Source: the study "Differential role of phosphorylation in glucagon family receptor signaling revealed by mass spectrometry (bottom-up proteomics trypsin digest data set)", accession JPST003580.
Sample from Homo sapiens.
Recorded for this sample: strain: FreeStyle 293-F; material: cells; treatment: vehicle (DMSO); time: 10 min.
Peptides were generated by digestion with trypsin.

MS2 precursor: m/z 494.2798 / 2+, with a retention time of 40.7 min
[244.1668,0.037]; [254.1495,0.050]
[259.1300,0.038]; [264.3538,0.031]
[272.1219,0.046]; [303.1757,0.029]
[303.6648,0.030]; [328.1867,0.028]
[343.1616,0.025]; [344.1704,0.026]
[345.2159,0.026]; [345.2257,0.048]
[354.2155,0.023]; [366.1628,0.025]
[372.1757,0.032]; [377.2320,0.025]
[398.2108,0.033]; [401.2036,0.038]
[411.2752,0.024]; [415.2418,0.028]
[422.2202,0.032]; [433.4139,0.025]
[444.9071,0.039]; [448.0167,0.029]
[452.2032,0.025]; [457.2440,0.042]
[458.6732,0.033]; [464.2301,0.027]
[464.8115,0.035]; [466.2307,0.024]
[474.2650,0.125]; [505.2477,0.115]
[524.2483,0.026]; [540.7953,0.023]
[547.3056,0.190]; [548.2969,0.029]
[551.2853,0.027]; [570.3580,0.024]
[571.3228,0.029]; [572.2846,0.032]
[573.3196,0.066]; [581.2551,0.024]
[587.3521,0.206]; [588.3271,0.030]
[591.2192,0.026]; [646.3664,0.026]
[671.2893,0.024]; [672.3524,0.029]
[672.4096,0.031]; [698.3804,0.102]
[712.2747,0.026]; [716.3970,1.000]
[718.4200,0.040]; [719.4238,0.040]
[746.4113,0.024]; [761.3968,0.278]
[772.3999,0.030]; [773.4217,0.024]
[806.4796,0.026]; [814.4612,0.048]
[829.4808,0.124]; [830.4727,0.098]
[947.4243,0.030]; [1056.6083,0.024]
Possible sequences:
1. [Carbamidomethyl]-TIEIEGLR - high, 90%
PTMs: carbamidomethylation on the N-terminus; Formula: C42H74N12O15; Calculated mass: 986.5397 Da; Share of listed intensity explained: 46%; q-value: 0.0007; Observed mass: 986.545 Da; Order not shown by the fragments: G6-R8
What each peak is: 244.17 (a2); 254.15 (b2-H2O); 345.23 (y3); 372.18 (int EIE); 401.20 (b3); 415.24 (y7(2+)); 457.24 (y4-NH3); 474.27 (y4); 587.35 (y5); 698.38 (y6-H2O); 716.40 (y6); 829.48 (y7)